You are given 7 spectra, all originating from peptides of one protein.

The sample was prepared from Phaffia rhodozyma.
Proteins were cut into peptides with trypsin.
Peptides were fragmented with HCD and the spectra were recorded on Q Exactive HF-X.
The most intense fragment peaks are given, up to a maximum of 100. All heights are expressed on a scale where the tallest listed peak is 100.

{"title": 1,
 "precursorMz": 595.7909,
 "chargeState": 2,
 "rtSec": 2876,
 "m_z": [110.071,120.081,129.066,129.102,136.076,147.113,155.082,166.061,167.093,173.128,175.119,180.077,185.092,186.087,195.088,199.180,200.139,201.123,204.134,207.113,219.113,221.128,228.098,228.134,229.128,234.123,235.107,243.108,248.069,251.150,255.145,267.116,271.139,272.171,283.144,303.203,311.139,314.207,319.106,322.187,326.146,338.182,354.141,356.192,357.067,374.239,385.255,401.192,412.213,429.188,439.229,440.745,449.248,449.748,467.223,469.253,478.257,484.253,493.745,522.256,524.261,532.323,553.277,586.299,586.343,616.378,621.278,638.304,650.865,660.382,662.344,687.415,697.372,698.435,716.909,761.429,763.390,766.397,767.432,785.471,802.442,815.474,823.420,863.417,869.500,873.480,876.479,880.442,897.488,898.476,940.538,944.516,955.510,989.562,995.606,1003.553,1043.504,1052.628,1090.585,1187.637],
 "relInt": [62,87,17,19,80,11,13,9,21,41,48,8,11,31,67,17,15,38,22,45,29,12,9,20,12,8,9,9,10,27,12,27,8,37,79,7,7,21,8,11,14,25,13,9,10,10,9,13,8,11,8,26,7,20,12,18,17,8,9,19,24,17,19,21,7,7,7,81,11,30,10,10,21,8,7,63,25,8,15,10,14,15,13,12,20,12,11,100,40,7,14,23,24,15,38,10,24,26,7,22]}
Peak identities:
120.081  imm. F
136.076  imm. Y
175.119  y1
283.144  a2
311.139  b2
338.182  y2
522.256  y6++
524.261  y3
553.277  b3
621.278  y4-NH3
638.304  y4
863.417  y5-NH3
880.442  y5
1043.504  y6
Putative peptide: FYK(gg)NWYR
Probability correct: 99%
Likely interfering peptide: TVLITGSSGGIGK, charge 2, m/z 595.34; its peaks: y1 147.113, b2 201.123, y2 204.134, b3 314.207, y4 374.239, y8 662.344, y9 763.390, y10 876.479, y11 989.562

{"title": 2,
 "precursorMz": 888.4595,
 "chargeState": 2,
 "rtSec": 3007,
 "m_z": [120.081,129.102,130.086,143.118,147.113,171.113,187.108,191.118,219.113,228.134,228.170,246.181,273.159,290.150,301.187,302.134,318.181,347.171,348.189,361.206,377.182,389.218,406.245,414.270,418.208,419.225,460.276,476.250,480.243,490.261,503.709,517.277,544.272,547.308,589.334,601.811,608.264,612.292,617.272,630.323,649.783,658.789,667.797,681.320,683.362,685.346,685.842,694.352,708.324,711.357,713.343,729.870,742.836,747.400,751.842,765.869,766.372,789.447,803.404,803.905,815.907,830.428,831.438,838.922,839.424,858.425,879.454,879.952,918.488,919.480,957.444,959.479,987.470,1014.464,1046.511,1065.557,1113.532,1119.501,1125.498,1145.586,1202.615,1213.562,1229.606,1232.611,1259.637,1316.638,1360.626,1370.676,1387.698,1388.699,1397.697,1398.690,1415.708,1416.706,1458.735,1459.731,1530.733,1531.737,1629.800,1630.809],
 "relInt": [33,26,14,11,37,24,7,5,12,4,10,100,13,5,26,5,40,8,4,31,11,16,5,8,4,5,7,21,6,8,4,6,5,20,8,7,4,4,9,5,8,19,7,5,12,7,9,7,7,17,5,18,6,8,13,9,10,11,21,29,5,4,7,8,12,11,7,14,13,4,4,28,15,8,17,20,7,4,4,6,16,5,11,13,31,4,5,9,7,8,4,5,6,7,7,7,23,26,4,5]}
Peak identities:
120.081  imm. F
129.102  y1-H2O
130.086  y1-NH3
143.118  a2
147.113  y1
171.113  b2
187.108  internal-SV
191.118  internal-AF-CO
219.113  internal-AF
228.170  y2-H2O
246.181  y2
290.150  internal-AFA
302.134  internal-SVD
318.181  b3
347.171  internal-FAQ
361.206  y3
389.218  b4
418.208  internal-AFAQ
460.276  y4
517.277  b5
544.272  internal-K(gg)SVD
547.308  y5
601.811  y9++
630.323  y10++
683.362  a7
685.346  y11-H2O++
685.842  y11-NH3++
694.352  y11++
711.357  b7
729.870  y12++
765.869  b13++
766.372  b13++ 13C
789.447  y6
803.404  y13++
803.905  y13++ 13C
830.428  a8
838.922  y14++
839.424  y14++ 13C
858.425  b8
879.454  precursor-H2O++
879.952  precursor-NH3++
918.488  y7
959.479  a9
987.470  b9
1065.557  y8
1202.615  y9
1229.606  b10
1259.637  y10
1316.638  b11
1370.676  y11-NH3
1387.698  y11
1388.699  y11 13C
1397.697  b12-H2O
1398.690  b12-NH3
1415.708  b12
1416.706  b12 13C
1458.735  y12
1459.731  y12 13C
1530.733  b13
1531.737  b13 13C
1629.800  b14
1630.809  b14 13C
Putative peptide: VAFAQGHFEK(gg)SVDVK
Probability correct: 99%

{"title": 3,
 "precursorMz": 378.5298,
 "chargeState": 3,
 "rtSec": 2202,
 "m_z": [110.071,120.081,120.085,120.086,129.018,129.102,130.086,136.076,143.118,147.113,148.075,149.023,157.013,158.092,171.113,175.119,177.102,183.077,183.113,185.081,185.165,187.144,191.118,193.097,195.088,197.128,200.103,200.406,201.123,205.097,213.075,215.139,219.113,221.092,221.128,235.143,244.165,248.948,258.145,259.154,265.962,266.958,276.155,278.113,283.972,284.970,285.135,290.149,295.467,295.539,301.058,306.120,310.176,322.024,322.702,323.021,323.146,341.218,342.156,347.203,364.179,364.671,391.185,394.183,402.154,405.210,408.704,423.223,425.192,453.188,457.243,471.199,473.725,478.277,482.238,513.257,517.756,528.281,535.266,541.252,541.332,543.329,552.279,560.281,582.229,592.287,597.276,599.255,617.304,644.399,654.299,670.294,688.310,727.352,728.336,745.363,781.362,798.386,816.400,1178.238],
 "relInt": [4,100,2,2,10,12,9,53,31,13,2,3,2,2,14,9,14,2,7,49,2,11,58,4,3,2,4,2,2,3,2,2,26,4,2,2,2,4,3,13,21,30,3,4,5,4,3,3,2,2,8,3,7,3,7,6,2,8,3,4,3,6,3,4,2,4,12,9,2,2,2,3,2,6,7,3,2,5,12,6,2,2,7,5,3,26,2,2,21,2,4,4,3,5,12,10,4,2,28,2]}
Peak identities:
110.071  imm. H
120.081  imm. F
129.102  y1-H2O
130.086  y1-NH3
143.118  a2
147.113  y1
171.113  b2
258.145  y2-H2O
276.155  y2
290.149  internal-AFA
323.146  internal-QGH
342.156  internal-GHF
364.179  y6-H2O++
364.671  y6-NH3++
394.183  internal-AQGH
405.210  y3-H2O
408.704  y7++
423.223  y3
471.199  internal-GHFE
473.725  y8-NH3++
482.238  y8++
517.756  y9++
560.281  y4
617.304  y5
727.352  y6-H2O
728.336  y6-NH3
745.363  y6
798.386  y7-H2O
816.400  y7
Putative peptide: VAFAQGHFEK
Probability correct: 99%

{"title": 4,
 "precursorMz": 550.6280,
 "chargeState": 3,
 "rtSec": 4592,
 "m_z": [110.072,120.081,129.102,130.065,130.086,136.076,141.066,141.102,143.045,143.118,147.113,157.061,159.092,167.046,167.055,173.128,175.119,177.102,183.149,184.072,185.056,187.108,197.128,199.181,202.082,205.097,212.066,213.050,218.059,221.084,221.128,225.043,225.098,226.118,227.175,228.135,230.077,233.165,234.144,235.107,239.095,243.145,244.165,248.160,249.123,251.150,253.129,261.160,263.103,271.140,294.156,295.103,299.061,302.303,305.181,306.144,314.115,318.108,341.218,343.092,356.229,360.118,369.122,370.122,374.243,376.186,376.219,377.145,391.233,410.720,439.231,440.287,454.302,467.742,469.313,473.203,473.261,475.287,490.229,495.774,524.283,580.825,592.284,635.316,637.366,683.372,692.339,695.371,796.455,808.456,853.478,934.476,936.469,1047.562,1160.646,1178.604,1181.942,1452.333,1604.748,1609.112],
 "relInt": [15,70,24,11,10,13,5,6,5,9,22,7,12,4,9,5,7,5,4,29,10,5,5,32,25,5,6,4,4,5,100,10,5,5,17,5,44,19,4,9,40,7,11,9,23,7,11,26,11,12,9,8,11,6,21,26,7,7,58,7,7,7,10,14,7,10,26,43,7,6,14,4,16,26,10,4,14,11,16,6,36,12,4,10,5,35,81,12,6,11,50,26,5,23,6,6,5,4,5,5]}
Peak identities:
120.081  imm. F
129.102  y1-H2O
130.086  y1-NH3
147.113  y1
202.082  a2
212.066  b2-H2O
213.050  b2-NH3
228.135  internal-VAG
230.077  b2
248.160  y2
305.181  y3
360.118  b3-NH3
374.243  internal-FLI
376.186  internal-DFL
376.219  y4
377.145  b3
467.742  y8++
469.313  internal-ILK(gg)
473.203  b4-NH3
475.287  y5
490.229  b4
524.283  y9++
580.825  y10++
635.316  y6
637.366  y11++
692.339  y7
934.476  y8
1047.562  y9
1160.646  y10
Putative peptide: NDFLILK(gg)GC(cam)VAGTK
Probability correct: 99%

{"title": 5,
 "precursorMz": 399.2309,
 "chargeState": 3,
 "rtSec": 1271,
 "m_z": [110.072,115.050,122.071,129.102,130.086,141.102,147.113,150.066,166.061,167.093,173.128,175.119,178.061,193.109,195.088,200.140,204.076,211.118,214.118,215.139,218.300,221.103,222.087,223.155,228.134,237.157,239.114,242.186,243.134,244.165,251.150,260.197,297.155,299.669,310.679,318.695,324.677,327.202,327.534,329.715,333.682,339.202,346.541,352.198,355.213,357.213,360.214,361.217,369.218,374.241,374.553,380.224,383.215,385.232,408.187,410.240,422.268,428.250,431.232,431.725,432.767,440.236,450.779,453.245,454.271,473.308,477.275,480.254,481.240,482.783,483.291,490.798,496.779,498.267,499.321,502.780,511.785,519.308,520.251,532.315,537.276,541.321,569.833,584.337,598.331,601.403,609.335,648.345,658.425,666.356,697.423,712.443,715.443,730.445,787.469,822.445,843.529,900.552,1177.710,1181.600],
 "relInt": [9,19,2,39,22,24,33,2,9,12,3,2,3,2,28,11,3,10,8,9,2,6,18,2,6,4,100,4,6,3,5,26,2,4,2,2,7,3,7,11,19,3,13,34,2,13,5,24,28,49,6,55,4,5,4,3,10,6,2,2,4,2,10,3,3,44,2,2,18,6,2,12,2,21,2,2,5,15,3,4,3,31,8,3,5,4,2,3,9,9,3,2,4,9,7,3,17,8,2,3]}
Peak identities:
110.072  imm. H
129.102  y1-H2O
130.086  y1-NH3
147.113  y1
211.118  a2
221.103  b2-H2O
237.157  y4++
239.114  b2
242.186  y2-H2O
260.197  y2
327.202  internal-VNL
352.198  b3
357.213  y3-NH3
374.241  y3
453.245  a4
473.308  y4
481.240  b4
584.337  internal-LEK(gg)V
715.443  y5
822.445  b6
Putative peptide: THLEK(gg)VNLK
Probability correct: 99%

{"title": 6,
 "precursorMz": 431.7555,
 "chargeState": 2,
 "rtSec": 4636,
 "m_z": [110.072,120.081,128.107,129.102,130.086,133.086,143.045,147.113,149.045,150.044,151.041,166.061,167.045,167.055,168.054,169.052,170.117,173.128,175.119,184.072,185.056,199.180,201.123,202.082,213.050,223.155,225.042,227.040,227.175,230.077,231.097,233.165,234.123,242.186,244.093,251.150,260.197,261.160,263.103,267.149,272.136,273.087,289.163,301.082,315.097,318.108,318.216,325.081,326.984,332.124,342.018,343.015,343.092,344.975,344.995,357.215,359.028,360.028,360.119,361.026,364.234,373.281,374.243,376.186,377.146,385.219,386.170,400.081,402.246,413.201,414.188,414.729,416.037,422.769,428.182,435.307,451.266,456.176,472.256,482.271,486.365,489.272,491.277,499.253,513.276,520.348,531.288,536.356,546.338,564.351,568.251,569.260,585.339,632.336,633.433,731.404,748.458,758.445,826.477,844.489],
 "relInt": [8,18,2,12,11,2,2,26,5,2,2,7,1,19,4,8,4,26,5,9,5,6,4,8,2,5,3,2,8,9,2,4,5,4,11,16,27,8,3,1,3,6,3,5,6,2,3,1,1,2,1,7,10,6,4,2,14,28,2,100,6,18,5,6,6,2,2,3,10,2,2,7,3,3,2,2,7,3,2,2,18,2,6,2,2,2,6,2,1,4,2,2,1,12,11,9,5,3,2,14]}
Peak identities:
120.081  imm. F
129.102  y1-H2O
130.086  y1-NH3
147.113  y1
202.082  a2
213.050  b2-NH3
230.077  b2
242.186  y2-H2O
260.197  y2
360.119  b3-NH3
373.281  y3
374.243  internal-FLI
376.186  internal-DFL
377.146  b3
486.365  y4
489.272  internal-DFLI
633.433  y5
748.458  y6
Putative peptide: NDFLILK
Probability correct: 99%

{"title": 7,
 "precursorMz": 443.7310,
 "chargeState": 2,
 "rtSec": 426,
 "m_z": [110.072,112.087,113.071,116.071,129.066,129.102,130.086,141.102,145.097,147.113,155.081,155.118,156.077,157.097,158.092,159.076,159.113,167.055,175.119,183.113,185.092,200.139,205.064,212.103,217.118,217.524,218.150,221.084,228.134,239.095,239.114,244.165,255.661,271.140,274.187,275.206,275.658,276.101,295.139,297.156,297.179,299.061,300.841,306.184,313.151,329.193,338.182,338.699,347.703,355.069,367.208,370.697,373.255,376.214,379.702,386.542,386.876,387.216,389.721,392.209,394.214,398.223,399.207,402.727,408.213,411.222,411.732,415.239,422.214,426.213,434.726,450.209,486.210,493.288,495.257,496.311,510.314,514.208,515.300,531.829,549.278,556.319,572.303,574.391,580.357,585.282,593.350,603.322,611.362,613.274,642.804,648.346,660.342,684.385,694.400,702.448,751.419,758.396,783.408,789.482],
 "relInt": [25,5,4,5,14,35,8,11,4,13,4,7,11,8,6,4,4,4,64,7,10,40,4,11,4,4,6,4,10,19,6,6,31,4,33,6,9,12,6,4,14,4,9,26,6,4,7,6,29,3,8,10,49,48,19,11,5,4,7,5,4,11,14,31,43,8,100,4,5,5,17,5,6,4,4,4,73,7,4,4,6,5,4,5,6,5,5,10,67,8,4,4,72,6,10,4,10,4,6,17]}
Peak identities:
110.072  imm. H
112.087  imm. R-NH3
129.066  b2
158.092  y1-NH3
175.119  y1
205.064  internal-GM(ox)
212.103  b3-CH4SO
239.114  internal-TH
255.661  y4++
274.187  y2
276.101  b3
297.179  y5-H2O++
306.184  y5++
313.151  b4-CH4SO
338.182  internal-THV
347.703  y6-CH4SO++
370.697  y6-H2O++
373.255  y3
376.214  y7-CH4SO++
379.702  y6++
399.207  y7-H2O++
408.213  y7++
411.732  precursor-CH4SO++
434.726  precursor-H2O++
450.209  b5-CH4SO
486.210  a5
493.288  y4-NH3
510.314  y4
514.208  b5
549.278  b6-CH4SO
585.282  a6
593.350  y5-H2O
611.362  y5
613.274  b6
648.346  b7-CH4SO
694.400  y6-CH4SO
751.419  y7-CH4SO
758.396  y6
Putative peptide: AGM(ox)THVVR
Probability correct: 99%

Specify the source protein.
60s ribosomal protein l3 (A0A0F7SSD0).

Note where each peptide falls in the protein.
AGMTHVVR (51-58), FYKNWYR (118-124), VAFAQGHFEK (193-202), VAFAQGHFEKSVDVK (193-207), NDFLILK (320-326), NDFLILKGCVAGTK (320-333), THLEKVNLK (350-358).

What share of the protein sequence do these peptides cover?
Residue count: 53 covered of 388 total (14%).